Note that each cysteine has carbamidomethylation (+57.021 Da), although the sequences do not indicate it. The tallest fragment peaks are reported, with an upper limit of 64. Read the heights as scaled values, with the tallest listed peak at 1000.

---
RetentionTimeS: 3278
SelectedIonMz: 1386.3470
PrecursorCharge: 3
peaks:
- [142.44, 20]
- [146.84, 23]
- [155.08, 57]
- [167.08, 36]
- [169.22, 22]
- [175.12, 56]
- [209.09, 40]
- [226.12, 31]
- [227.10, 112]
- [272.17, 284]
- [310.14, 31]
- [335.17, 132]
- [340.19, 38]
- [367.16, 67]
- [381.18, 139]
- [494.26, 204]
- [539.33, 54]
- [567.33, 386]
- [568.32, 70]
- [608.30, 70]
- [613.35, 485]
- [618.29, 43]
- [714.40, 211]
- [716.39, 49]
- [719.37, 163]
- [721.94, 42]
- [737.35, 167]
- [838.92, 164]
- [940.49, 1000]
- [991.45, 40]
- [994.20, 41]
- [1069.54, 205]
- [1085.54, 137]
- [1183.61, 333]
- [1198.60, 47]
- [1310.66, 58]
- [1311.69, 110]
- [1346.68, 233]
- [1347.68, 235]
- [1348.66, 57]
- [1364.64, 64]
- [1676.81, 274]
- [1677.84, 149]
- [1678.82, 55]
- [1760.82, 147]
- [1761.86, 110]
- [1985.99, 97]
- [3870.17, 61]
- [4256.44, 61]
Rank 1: (ac)-RGLAEPGSFLDYPSTEPQPGPELPPGDGALEPETPMLPR
Conf.: 0.90
Modified residues: acetylation on the N-terminus; Molecular formula: C185H282N46O61S; Error: +2.2 ppm; Share of listed intensity explained: 57%; Bonds covered: 10 of 38; Protein match: Reticulon-1 (RTN1, Q16799); Species: Homo sapiens; Stretches of unproven order: R1-Y12, P13-Q18, P19-L23, P24-D27, G28-L30, P32-E33, P35-L37
Fragment annotation:
m/z 155.08: PG internal
m/z 175.12: y(1)
m/z 209.09: EP-H2O internal
m/z 226.12: PQ internal
m/z 227.10: EP internal
m/z 272.17: y(2)
m/z 340.19: PEL internal
m/z 367.16: PPGD internal
m/z 381.18: PGPE internal
m/z 494.26: PGPEL internal
m/z 613.35: y(5)
m/z 714.40: y(6)
m/z 838.92: y(16)²⁺
m/z 940.49: y(8)
m/z 1069.54: y(9)
m/z 1085.54: y(21)²⁺
m/z 1310.66: y(12)
m/z 1347.68: y(26)-H2O²⁺
m/z 1348.66: b(12)
m/z 1676.81: y(16)

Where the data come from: The sample material stems from Homo sapiens. The protein sample was treated with trypsin for digestion. For these spectra the fragmentation method was HCD.